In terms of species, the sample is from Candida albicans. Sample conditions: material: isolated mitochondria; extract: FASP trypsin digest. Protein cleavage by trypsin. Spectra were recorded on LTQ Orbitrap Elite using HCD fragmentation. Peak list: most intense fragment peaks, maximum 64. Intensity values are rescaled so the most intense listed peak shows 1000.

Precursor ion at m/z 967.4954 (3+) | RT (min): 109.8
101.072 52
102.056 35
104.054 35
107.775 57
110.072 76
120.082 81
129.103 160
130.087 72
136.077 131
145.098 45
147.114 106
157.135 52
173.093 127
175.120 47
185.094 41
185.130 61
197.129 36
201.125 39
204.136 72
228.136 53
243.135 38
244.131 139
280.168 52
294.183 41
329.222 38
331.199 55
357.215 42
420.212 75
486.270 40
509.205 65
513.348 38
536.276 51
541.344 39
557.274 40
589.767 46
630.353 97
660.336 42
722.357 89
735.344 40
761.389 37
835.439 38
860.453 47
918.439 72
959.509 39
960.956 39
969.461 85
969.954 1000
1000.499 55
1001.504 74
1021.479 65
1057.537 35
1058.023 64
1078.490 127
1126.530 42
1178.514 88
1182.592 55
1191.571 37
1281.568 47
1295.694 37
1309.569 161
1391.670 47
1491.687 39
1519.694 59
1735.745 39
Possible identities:
- TAAIESTLNPTWNEIHYVTVSSPNQK	90%
Mods: none; Chemical formula: C128H198N34O43; Mass error: +10.0 ppm; Matched intensity: 25%; Taxon: Candida albicans; Observed mass: 2899.464 Da
Marked peaks:
| m/z | ion |
|---|---|
| 101.072 | immonium Q |
| 102.056 | immonium E |
| 110.072 | immonium H |
| 129.103 | y1-H2O |
| 130.087 | y1-NH3 |
| 136.077 | immonium Y |
| 145.098 | a2 |
| 147.114 | y1 |
| 173.093 | b2 |
| 244.131 | b3 |
| 329.222 | a4 |
| 357.215 | b4 |
| 486.270 | y4 |
| 660.336 | y6 |
| 860.453 | y8 |
| 1000.499 | y17^2 |